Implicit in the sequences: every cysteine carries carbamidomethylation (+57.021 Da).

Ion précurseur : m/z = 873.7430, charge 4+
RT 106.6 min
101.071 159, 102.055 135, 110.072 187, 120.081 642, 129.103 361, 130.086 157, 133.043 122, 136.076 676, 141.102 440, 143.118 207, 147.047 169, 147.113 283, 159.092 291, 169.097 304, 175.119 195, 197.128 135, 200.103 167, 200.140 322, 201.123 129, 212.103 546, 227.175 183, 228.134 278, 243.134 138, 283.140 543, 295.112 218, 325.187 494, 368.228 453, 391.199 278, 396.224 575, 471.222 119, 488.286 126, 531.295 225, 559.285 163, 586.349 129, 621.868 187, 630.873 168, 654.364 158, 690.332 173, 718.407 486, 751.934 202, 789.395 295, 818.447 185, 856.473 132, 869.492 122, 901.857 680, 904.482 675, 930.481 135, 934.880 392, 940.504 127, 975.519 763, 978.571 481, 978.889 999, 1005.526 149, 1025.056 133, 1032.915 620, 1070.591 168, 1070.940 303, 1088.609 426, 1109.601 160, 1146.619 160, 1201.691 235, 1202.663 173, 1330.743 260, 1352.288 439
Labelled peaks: 147.113 -> y1 | 718.407 -> y6 | 904.482 -> y7 | 975.519 -> y8 | 1088.609 -> y9 | 1201.691 -> y10 | 1330.743 -> y11 | 978.571 -> y17^2+ | 869.492 -> y23^3+ | 1352.288 -> y24^2+ | 901.857 -> y24^3+ | 934.880 -> y25^3+ | 1032.915 -> y27^3+ | 1070.591 -> y28^3+ | 169.097 -> b2 | 283.140 -> b3 | 396.224 -> b4 | 559.285 -> b5 | 690.332 -> b6 | 789.395 -> b7 | 818.447 -> b15^2+ | 1025.056 -> b19^2+ | 1202.663 -> b22^2+ | 129.103 -> y1-H2O | 130.086 -> y1-NH3 | 856.473 -> y15-NH3^2+ | 141.102 -> a2 | 368.228 -> a4 | 531.295 -> a5 | 197.128 -> int VP | 200.140 -> int NL-CO | 212.103 -> int PN | 227.175 -> int IL | 228.134 -> int NL | 243.134 -> int IE | 295.112 -> int YM | 325.187 -> int PNL | 391.199 -> int NLY | 101.071 -> immonium Q | 102.055 -> immonium E | 136.076 -> immonium Y | 159.092 -> immonium W
Best match: APNLYMVPQGIRPVVQLTAIEILAWGLRNMK
How sure: near certain, 99%
Mods: none; Calculated monoisotopic mass: 3490.9309 Da; Precursor mass error: +3.4 ppm; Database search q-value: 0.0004; Order not shown by the fragments: A1-P2, Q9-V14, Q16-A19, G26-M30

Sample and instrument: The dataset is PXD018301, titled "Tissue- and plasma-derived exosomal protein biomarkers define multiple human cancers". Species listed for the study: Homo sapiens and Mus musculus. The sample: strain: 4T1 (breast cancer cell line); material: exosomes from cell culture supernatant; extract: sequential ultracentrifugation, tryptic digest. The digesting enzyme was trypsin. The technique used to fragment the peptides was HCD.